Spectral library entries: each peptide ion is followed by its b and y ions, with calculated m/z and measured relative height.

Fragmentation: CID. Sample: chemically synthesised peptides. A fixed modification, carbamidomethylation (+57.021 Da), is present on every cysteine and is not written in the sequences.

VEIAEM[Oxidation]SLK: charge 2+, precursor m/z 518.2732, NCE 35
229.118; 450 <b2>,
260.197; 10 <y2>,
342.202; 120 <b3>,
347.229; 30 <y3>,
404.218; 150 <y7^2>,
413.239; 60 <b4>,
468.739; 30 <y8^2>,
494.264; 50 <y4>,
542.282; 10 <b5>,
623.307; 160 <y5>,
689.317; 20 <b6>,
694.344; 440 <y6>,
776.349; 10 <b7>,
807.428; 999 <y7>,
889.434; 60 <b8>,
936.471; 40 <y8>

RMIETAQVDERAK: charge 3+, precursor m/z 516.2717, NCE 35
147.113; 11 <y1>,
187.629; 46 <y3^2>,
201.120; 57 <b3^2>,
218.150; 57 <y2>,
252.150; 218 <y4^2>,
265.641; 11 <b4^2>,
288.149; 34 <b2>,
309.664; 80 <y5^2>,
316.165; 80 <b5^2>,
351.684; 92 <b6^2>,
359.198; 218 <y6^2>,
374.251; 161 <y3>,
401.233; 184 <b3>,
415.713; 161 <b7^2>,
423.227; 149 <y7^2>,
458.746; 264 <y8^2>,
465.247; 103 <b8^2>,
503.294; 528 <y4>,
509.270; 115 <y9^2>,
522.761; 23 <b9^2>,
530.276; 344 <b4>,
573.791; 34 <y10^2>,
587.282; 115 <b10^2>,
618.321; 999 <y5>,
630.333; 126 <y11^2>,
631.323; 551 <b5>,
665.333; 195 <b11^2>,
695.853; 69 <y12^2>,
700.851; 287 <b12^2>,
702.360; 597 <b6>,
717.389; 838 <y6>,
830.419; 505 <b7>,
845.448; 184 <y7>,
916.485; 34 <y8>,
929.487; 34 <b8>,
1044.514; 126 <b9>,
1173.557; 11 <b10>

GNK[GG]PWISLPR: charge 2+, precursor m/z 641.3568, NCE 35
272.172; 140 <y2>,
385.256; 70 <y3>,
414.210; 490 <b3>,
472.288; 330 <y4>,
511.262; 20 <b4>,
555.825; 440 <y8^2>,
585.372; 70 <y5>,
612.846; 100 <y9^2>,
697.342; 30 <b5>,
771.451; 40 <y6>,
810.426; 170 <b6>,
868.504; 999 <y7>,
897.458; 50 <b7>,
1010.542; 130 <b8>

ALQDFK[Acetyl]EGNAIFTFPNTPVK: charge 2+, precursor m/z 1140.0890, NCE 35
343.234; 50 <y3>,
444.282; 30 <y4>,
558.325; 20 <y5>,
575.282; 20 <b5>,
615.312; 20 <b11^2>,
617.845; 10 <y11^2>,
655.377; 999 <y6>,
745.388; 80 <b6>,
802.446; 450 <y7>,
852.951; 20 <y15^2>,
874.430; 100 <b7>,
903.493; 480 <y8>,
918.452; 20 <b16^2>,
931.452; 40 <b8>,
968.976; 20 <b17^2>,
983.999; 20 <y17^2>,
1017.502; 20 <b18^2>,
1045.495; 80 <b9>,
1048.028; 60 <y18^2>,
1050.562; 879 <y9>,
1067.036; 30 <b19^2>,
1104.570; 30 <y19^2>,
1116.532; 250 <b10>,
1163.646; 270 <y10>,
1229.616; 360 <b11>,
1234.683; 160 <y11>,
1348.726; 80 <y12>,
1376.684; 190 <b12>,
1405.747; 280 <y13>,
1477.732; 190 <b13>,
1534.790; 200 <y14>,
1624.801; 270 <b14>,
1704.896; 70 <y15>,
1835.896; 20 <b16>,
1851.964; 10 <y16>,
1936.944; 40 <b17>,
1966.991; 10 <y17>

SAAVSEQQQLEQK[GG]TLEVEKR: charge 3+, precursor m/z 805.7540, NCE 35
230.114; 30 <b3>,
303.214; 60 <y2>,
329.182; 80 <b4>,
387.229; 10 <y6^2>,
416.214; 30 <b5>,
432.257; 30 <y3>,
437.753; 20 <y7^2>,
531.325; 40 <y4>,
545.257; 20 <b6>,
558.822; 40 <y8^2>,
622.852; 50 <y9^2>,
660.367; 50 <y5>,
673.315; 20 <b7>,
687.373; 100 <y10^2>,
743.915; 100 <y11^2>,
771.381; 40 <b13^2>,
773.452; 60 <y6>,
821.905; 10 <b14^2>,
871.973; 130 <y13^2>,
874.499; 40 <y7>,
929.432; 20 <b9>,
936.003; 150 <y14^2>,
942.969; 20 <b16^2>,
992.503; 40 <b17^2>,
1000.524; 210 <y15^2>,
1042.516; 20 <b10>,
1044.040; 999 <y16^2>,
1057.024; 20 <b18^2>,
1093.574; 330 <y17^2>,
1121.072; 20 <b19^2>,
1129.093; 280 <y18^2>